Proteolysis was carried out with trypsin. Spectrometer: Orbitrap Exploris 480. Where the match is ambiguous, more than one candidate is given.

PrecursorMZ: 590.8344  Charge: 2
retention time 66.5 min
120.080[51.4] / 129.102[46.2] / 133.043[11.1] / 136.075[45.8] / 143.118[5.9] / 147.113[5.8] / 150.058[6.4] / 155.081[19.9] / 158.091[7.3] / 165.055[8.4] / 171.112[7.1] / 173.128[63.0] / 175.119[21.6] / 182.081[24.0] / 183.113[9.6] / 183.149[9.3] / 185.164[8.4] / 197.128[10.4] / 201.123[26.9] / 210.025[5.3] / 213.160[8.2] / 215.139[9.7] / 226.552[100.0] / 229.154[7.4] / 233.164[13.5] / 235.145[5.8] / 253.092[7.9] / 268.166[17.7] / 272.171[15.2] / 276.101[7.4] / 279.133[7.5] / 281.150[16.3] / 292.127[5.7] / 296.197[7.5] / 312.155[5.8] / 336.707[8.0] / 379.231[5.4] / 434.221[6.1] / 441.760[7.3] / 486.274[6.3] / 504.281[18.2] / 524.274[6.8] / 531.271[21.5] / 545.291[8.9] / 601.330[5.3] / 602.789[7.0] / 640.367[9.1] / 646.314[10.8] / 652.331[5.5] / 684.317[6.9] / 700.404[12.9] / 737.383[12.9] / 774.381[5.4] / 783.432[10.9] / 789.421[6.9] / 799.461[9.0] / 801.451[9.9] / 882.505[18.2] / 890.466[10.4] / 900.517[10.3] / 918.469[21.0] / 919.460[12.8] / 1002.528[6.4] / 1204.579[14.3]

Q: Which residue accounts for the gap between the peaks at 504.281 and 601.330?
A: Difference 97.049, in line with proline (P) (residue mass 97.053).

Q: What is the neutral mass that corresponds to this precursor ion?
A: Computed: 1179.654 Da. Method: (m/z − 1.00728) × 2.

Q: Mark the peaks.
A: {"182.081": "y1 +Y", "281.150": "y2 +V", "504.281": "b4", "601.330": "b5 +P", "700.404": "b6 +V", "799.461": "b7 +V", "900.517": "b8 +T", "486.274": "b4-18", "882.505": "b8-18", "441.760": "b8-18^2", "233.164": "a2", "296.197": "internal PVV", "312.155": "internal DPV", "120.080": "imm(F)", "136.075": "imm(Y)"}

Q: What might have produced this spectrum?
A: FIKDPVVTVY
Confidence: 99%

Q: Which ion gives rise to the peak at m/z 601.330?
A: m/z 601.330, ion b5, the first 5 residues (FIKDP), charge 1+.

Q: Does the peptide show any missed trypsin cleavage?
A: No cut occurred after K3, so the count is 1.

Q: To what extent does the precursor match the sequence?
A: Theory gives m/z 590.8343; the error is then +0.2 ppm.